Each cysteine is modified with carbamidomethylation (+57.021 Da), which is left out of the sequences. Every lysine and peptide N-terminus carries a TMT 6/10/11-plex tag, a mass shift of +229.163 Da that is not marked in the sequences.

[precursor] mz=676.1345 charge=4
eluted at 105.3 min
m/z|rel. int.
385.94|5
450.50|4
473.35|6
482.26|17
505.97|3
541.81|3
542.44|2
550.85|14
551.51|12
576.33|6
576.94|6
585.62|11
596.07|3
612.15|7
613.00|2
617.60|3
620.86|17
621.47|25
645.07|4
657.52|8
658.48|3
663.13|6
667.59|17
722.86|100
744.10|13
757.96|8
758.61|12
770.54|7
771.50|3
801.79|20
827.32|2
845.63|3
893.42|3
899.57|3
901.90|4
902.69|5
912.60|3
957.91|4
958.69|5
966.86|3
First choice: SLNIIENSSAPICENKPK
ID confidence: probable
Mods: only the fixed ones; Formula: C109[13C]12H204N27[15N]3O36S; Calculated monoisotopic mass: 2700.5089 Da; Cleavages seen: 7 of 17; Protein: Outer kinetochore KNL1 complex subunit KNL1 (KNL1, Q8NG31); Residues: 1500-1517; Observed mass: 2700.509 Da
Ion assignments: y(2) = 473.35; b(8)++ = 550.85; b(9)-H2O++ = 585.62; b(10)-H2O++ = 620.86; b(4) = 657.52; b(4) iso1 = 658.48; y(8)++ = 722.86; y(9)++ = 757.96; b(5) = 770.54; b(5) iso1 = 771.50; y(10)++ = 801.79; b(6) = 899.57

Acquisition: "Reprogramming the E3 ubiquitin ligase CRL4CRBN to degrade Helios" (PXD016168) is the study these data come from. Species of origin: Homo sapiens. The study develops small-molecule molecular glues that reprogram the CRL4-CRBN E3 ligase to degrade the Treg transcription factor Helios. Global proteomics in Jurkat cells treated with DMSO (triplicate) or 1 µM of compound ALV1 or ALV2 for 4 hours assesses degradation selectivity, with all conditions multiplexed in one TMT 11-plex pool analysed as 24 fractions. Experimental condition: run type: fraction series; strain: Jurkat; material: cells; health: T-cell acute lymphoblastic leukemia cell line; time: 4 hours; tmt channels: vehicle (DMSO) x3, ALV1 1 µM, ALV2 1 µM; fraction: 11. The protein sample was treated with trypsin for digestion. How were the spectra acquired? On Orbitrap Fusion Lumos, using CID. Fragment masses are of low resolution, good to about 0.5 m/z.